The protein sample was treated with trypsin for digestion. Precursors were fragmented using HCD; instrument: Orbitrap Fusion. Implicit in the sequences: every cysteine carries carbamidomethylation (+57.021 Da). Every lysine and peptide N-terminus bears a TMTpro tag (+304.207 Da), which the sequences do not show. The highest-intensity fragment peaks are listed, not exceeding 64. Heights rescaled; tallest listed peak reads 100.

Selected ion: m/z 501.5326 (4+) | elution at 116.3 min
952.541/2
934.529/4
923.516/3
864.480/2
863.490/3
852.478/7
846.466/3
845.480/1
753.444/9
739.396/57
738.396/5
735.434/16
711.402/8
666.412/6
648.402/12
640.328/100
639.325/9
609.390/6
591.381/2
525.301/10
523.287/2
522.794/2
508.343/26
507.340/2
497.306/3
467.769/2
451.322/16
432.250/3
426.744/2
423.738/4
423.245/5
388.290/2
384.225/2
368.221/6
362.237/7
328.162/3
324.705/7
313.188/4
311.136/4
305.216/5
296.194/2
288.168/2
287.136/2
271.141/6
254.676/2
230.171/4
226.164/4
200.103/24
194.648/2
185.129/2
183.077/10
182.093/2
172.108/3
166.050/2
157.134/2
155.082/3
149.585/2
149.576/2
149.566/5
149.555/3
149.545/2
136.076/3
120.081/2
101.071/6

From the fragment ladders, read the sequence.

Converting the precursor at m/z 501.5326 (4+) to neutral mass gives 2002.101 Da.

y series (read from the C-terminus; start 19.018, water plus a proton):
y1 451.322: +432.304 = K(+304.21)
y2 508.343: +57.021 = G
y3 609.390: +101.047 = T
y4 666.412: +57.022 = G
y5 753.444: +87.032 = S
y7 952.541: +199.097 = possibly A + Q (order not shown)
The last y ion falls 1050.57 short of MH+, which corresponds to a gap that this step does not resolve

Take a proton (1.007) as the start and read the b series from the N-terminus:
b1 362.237: +361.230 = G with the terminal +304.21
b2 525.301: +163.064 = Y
b3 640.328: +115.027 = D
b4 739.396: +99.068 = V
b5 852.478: +113.082 = L/I
b6 923.516: +71.038 = A

Given the precursor mass, the b ion at 923.516 and the y ion at 952.541 break bonds that are 128.06 apart: Q

Putting the steps together: GYDVLAQ<gap 199.097>SGTGK. This is not a full sequence. Mass does not tell L from I, so L stands for either.

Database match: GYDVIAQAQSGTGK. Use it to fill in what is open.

199.097 Da is AQ, whose residues add up to 199.096.
Whole peptide: calculated 2002.098 Da, measured 2002.101.

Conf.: 0.99
Fragment annotation: imm Q 101.071 | imm Y 136.076 | int IA-CO 157.134 | int AQ-CO 172.108 | int IA 185.129 | int AQ 200.103 | y1++ 226.164 | y2++ 254.676 | int AQA 271.141 | int AQS 287.136 | y3-H2O++ 296.194 | tag ion 305.216 | int IAQ 313.188 | y4-H2O++ 324.705 | int QAQ 328.162 | b1+ 362.237 | y5-H2O++ 368.221 | int IAQA 384.225 | y6-H2O++ 432.250 | y1+ 451.322 | y7-H2O++ 467.769 | a2+ 497.306 | y2+ 508.343 | b2+ 525.301 | y3-H2O+ 591.381 | y3+ 609.390 | b3+ 640.328 | y4-H2O+ 648.402 | y4+ 666.412 | a4+ 711.402 | y5-H2O+ 735.434 | b4+ 739.396 | y5+ 753.444 | b5+ 852.478 | y6-H2O+ 863.490 | y6-NH3+ 864.480 | b6+ 923.516 | y7-H2O+ 934.529 | y7+ 952.541